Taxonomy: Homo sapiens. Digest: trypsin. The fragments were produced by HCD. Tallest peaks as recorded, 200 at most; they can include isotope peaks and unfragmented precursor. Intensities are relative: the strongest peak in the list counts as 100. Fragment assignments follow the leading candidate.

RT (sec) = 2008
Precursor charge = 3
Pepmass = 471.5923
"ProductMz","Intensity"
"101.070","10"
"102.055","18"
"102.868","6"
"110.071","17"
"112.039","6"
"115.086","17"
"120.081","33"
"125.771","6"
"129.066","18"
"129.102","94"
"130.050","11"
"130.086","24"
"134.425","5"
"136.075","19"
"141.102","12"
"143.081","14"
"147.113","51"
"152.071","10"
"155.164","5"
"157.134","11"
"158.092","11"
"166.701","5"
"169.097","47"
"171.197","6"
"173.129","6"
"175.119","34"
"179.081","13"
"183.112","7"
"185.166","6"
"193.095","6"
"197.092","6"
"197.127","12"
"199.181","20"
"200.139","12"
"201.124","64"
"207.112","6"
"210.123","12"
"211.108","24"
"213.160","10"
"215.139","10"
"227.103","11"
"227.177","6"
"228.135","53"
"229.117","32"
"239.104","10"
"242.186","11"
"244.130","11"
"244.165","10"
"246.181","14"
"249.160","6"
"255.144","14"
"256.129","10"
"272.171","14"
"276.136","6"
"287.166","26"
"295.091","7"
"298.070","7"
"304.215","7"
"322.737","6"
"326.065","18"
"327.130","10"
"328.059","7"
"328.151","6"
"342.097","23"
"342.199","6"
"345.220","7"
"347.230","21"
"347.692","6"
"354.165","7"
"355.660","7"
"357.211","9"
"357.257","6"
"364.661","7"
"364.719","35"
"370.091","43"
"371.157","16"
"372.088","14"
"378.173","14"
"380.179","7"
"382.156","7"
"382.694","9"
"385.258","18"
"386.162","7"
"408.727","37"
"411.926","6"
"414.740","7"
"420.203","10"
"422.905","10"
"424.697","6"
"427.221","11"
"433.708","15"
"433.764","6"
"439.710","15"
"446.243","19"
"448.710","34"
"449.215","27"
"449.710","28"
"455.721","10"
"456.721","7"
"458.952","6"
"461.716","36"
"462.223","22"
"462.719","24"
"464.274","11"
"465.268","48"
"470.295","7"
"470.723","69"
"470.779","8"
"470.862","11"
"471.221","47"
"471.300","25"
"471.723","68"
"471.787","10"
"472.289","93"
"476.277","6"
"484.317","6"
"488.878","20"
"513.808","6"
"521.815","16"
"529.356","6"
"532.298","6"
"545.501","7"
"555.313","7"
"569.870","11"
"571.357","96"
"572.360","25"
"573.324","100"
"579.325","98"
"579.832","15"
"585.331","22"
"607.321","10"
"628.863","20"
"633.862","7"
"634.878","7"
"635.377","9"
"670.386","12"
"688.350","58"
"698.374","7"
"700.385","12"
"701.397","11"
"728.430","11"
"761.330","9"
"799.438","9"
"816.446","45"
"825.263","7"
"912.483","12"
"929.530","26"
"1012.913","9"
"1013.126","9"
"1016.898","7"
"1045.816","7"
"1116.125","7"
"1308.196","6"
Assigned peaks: 147.11 is y1, 246.18 is y2, 347.23 is y3, 476.28 is y4, 573.32 is y5, 287.17 is y5++, 688.35 is y6, 816.45 is y7, 408.73 is y7++, 929.53 is y8, 465.27 is y8++, 521.82 is y9++, 579.33 is y10++, 628.86 is y11++, 256.13 is b2, 371.16 is b3, 129.10 is y1-H2O, 130.09 is y1-NH3, 555.31 is y5-H2O, 239.10 is b2-NH3, 129.07 is a1, 228.14 is a2, 328.15 is internal PET, 357.21 is internal LKD, 427.22 is internal PETV, 470.30 is internal DILK, 102.06 is E immonium, 579.83 is y10++ 13C
Proposed sequence: (+42.01)-NVDILKDPETVK, very strong, 99%
Chemical formula: C62H105N15O22 | Mass error: -0.6 ppm | Share of listed intensity explained: 31% | Backbone bonds with an ion: 11 of 11 | Measured neutral mass: 1411.755 Da | Order not shown by the fragments: none